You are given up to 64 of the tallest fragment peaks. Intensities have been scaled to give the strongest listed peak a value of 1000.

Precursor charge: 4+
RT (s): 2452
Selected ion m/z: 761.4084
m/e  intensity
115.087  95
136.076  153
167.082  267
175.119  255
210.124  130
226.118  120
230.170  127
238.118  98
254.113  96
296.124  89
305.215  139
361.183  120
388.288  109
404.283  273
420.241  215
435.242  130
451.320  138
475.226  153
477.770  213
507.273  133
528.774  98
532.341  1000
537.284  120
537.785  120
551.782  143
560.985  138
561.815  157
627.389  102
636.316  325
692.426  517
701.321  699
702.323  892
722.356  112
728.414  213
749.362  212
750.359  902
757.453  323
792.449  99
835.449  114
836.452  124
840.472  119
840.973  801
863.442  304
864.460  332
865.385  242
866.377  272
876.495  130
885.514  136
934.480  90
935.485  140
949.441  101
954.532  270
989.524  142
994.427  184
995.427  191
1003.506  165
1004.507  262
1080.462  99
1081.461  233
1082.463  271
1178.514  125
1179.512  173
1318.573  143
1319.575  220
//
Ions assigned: 451.320 -> y1, 692.426 -> y4, 627.389 -> y6(2+), 792.449 -> y10(2+), 840.973 -> y11(2+), 560.985 -> y11(3+), 876.495 -> y12(2+), 404.283 -> b1, 532.341 -> b2, 757.453 -> b4, 885.514 -> b5, 954.532 -> b6-H3PO4, 226.118 -> internal-APG, 305.215 -> intact tag
Match: [TMTpro]-VQPQQS[Phospho]PAAAPGGTDEK[TMTpro]PSGK[TMTpro], probability 99%
PTMs: a TMTpro tag on the N-terminus, phosphorylation on S6, a TMTpro tag on K17 and a TMTpro tag on K21; Chemical formula: C110[13C]21H216N29[15N]6O44P; Explained intensity: 29%; Protein: 26S proteasome non-ATPase regulatory subunit 2 (PSMD2, Q13200); Protein's organism: Homo sapiens; Neutral mass: 3041.604 Da; Cleavage: one end was not made by the enzyme

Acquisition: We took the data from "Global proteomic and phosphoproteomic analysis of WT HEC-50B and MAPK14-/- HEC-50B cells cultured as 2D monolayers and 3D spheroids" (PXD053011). Sample origin: Homo sapiens. The proteins were cleaved with trypsin. Which instrument and fragmentation? Orbitrap Exploris 480 and HCD.